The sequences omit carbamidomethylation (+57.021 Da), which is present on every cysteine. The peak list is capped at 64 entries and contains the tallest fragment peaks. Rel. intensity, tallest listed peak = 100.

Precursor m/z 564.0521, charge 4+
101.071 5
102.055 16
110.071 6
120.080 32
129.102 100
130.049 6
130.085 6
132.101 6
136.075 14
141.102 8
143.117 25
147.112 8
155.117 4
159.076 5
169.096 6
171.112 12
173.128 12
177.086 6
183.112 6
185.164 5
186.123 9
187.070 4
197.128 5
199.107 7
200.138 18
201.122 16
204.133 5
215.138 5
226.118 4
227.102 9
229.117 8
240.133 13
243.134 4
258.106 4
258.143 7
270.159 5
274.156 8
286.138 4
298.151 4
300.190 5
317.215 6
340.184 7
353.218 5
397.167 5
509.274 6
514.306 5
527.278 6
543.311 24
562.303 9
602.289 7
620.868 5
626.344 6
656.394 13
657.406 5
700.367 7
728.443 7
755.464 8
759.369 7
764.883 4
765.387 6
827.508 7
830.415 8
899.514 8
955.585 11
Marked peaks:
ion	m/z
y(1)	147.112
y(13)^2	700.367
y(14)^2	764.883
b(5)	527.278
b(6)	626.344
y(1)-H2O	129.102
y(1)-NH3	130.085
y(2)-H2O	200.138
y(2)-NH3	201.122
b(4)-NH3	397.167
b(5)-H2O	509.274
a(1)	101.071
Imm-E	102.055
Imm-F	120.080
y(14)^2+i	765.387
Sequences that fit:
#1 QGVEIVVESTGFFTKRADAAK - 90%
Modified residues: none | Formula: C100H161N27O32 | Mass error: -0.4 ppm | Matched intensity: 39% | Bonds covered: 5 of 20 | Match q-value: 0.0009 | From protein: Glyceraldehyde-3-phosphate dehydrogenase 1 (gapA, P09124) | Location: 88-108

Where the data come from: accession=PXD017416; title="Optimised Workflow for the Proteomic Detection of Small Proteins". Organism of origin: Bacillus subtilis subsp. subtilis str. 168. Experimental condition: strain: 168 trp+; material: cells (intracellular proteins); extract: Lys-C digest; method: Q Exactive, HCD. Which fragmentation method? HCD.